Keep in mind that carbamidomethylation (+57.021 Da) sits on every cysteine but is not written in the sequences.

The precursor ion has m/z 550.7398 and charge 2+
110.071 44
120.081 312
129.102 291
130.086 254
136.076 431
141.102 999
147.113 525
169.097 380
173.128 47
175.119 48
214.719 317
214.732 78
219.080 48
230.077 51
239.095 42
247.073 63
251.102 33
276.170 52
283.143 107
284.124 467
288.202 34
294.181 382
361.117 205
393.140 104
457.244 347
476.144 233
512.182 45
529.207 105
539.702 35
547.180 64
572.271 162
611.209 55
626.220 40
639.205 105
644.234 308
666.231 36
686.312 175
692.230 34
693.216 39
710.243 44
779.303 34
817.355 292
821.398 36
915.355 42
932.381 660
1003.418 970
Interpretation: PADMNDYFK
Probability: 99%
Elemental formula: C49H69N11O16S
Theoretical neutral mass: 1099.4644 Da
Precursor error: +0.5 ppm
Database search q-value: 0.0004
Order not fixed by the main ion series: none
Peaks accounted for: 120.08 = imm F | 129.10 = y1-H2O | 130.09 = y1-NH3 | 136.08 = imm Y | 141.10 = a2 | 147.11 = y1 | 169.10 = b2 | 219.08 = int(DM-CO) | 230.08 = int(ND) | 247.07 = int(DM) | 276.17 = y2-H2O | 284.12 = b3 | 294.18 = y2 | 361.12 = int(DMN) | 393.14 = int(NDY) | 457.24 = y3 | 476.14 = int(DMND) | 512.18 = b5-NH3 | 529.21 = b5 | 572.27 = y4 | 626.22 = b6-H2O | 644.23 = b6 | 686.31 = y5 | 817.36 = y6 | 915.36 = y7-NH3 | 932.38 = y7 | 1003.42 = y8

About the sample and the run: Sample conditions: organism: microbial mat metagenome (Epsilon- and Gammaproteobacteria); material: filamentous microbial biofilm; setting: shallow-water marine gas vent, about 3 m depth; extract: total protein, Laemmli buffer and urea, in-gel trypsin digest; method: label-free nanoLC-MS/MS, C18, Q Exactive HF, data-dependent acquisition. Proteins were digested with trypsin.